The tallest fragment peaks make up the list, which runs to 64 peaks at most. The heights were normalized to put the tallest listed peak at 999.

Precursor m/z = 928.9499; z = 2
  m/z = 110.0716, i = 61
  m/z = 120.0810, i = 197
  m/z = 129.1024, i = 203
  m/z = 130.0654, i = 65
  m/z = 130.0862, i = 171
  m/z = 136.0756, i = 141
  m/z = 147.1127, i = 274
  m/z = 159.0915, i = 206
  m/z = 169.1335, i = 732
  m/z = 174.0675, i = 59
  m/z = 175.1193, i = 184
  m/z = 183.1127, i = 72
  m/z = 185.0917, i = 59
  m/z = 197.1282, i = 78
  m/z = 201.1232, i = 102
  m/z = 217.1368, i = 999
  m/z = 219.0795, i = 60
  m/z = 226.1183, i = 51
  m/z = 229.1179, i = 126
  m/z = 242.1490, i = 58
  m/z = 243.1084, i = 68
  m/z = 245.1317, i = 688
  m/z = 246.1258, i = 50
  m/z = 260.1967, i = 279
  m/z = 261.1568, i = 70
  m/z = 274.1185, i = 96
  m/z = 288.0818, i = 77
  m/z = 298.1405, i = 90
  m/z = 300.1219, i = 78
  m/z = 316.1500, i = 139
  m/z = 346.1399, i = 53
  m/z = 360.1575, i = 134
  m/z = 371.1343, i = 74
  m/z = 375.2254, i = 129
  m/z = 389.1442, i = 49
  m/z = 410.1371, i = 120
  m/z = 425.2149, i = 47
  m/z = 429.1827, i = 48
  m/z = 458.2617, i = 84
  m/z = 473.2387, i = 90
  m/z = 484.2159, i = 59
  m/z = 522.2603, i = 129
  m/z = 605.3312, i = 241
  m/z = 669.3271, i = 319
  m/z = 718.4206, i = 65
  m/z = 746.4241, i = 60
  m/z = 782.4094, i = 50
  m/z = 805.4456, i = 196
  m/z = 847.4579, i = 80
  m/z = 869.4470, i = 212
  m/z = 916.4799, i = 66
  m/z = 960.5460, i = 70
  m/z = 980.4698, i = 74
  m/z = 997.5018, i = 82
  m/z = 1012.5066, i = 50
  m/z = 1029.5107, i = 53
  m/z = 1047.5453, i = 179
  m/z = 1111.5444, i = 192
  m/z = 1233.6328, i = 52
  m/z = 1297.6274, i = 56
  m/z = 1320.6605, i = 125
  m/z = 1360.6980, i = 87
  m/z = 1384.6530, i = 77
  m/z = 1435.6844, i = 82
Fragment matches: y1 (147.1127), y2 (260.1967), y3 (375.2254), y4 (522.2603), y5 (669.3271), y6 (782.4094), y7 (869.4470), y8 (997.5018), y9 (1111.5444), y10 (1297.6274), y11 (1384.6530), b2 (245.1317), b4 (473.2387), y1-H2O (129.1024), y1-NH3 (130.0862), y4-CH4SO (458.2617), y5-CH4SO (605.3312), y7-CH4SO (805.4456), y8-NH3 (980.4698), y9-CH4SO (1047.5453), y10-CH4SO (1233.6328), y11-CH4SO (1320.6605), y12-CH4SO (1435.6844), a2 (217.1368), int. SI-H2O (183.1127), int. SI (201.1232), int. LD (229.1179), int. NQ (243.1084), int. SW-CO (246.1258), int. SW (274.1185), int. LDS-H2O (298.1405), int. LDS (316.1500), int. MLD (360.1575), int. DSW-H2O (371.1343), int. DSW (389.1442), int. FM(+15.99)D (410.1371), immonium F (120.0810), immonium W (159.0915)
Putative peptide: LMLDSWNQSIFM(+15.99)DIK - 99%
Modifications: oxidation on M12
Theoretical neutral mass: 1855.8848 Da
Mass error: +0.2 ppm
Backbone bonds with an ion: 12 of 14
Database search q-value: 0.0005
Neutral mass: 1855.885 Da
Residues the ladder does not order: L1-M2, L3-D4

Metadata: Species in the dataset: Spodoptera frugiperda and Trichoplusia ni. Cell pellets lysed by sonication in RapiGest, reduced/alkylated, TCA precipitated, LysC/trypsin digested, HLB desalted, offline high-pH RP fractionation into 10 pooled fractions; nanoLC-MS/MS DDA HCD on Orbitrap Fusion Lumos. The sample: strain: Sf21; material: cells; extract: tryptic peptides, high pH reversed-phase prefractionated; method: MaxQuant Andromeda peak list, HCD FTMS. Protease: trypsin. Fragment m/z values are singly charged equivalents where a charge could be assigned, and as recorded otherwise.